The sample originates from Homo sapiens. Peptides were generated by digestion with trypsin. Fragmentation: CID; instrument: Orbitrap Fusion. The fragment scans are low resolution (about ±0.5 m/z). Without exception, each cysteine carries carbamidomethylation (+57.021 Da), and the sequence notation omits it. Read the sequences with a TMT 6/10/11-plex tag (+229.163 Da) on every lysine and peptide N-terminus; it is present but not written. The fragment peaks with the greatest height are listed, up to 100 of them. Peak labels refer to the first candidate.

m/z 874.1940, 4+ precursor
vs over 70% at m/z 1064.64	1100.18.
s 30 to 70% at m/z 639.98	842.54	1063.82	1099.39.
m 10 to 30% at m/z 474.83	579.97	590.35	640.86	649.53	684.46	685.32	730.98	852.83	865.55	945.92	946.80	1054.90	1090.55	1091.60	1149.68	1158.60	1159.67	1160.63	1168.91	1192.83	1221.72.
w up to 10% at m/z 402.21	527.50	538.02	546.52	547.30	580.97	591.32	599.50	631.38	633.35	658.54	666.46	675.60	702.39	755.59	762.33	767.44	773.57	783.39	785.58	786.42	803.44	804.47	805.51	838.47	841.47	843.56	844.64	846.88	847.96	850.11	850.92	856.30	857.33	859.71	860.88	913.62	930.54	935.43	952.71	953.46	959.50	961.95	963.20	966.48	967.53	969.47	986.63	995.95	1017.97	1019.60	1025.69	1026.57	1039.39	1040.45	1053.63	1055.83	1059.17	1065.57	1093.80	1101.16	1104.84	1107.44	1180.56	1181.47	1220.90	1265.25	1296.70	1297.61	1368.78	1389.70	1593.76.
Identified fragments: {"1158.60": "y10", "579.97": "y10++", "1063.82": "y20++", "1099.39": "y21++", "1220.90": "y24++", "631.38": "b4", "702.39": "b5", "803.44": "b6", "966.48": "b7", "1296.70": "b11", "841.47": "y7-H2O", "842.54": "y7-NH3", "786.42": "b6-NH3", "1180.56": "b10-NH3", "527.50": "b8++ or b3-NH3", "599.50": "b10++ or y5-NH3", "684.46": "b5-H2O or b12++", "843.56": "y7-NH3 isotope"}
Leading candidate: ISNSATYSGSVAPANSALGQTQPSDQDTLVQR picked at isotope +1
How sure: 0.65
Close rivals: ISNSATYSGSVAPAN[Deamidated]SALGQTQPSDQDTLVQR (0.10); anything else (0.25)
Measured neutral mass: 3492.747 Da (M+1 peak)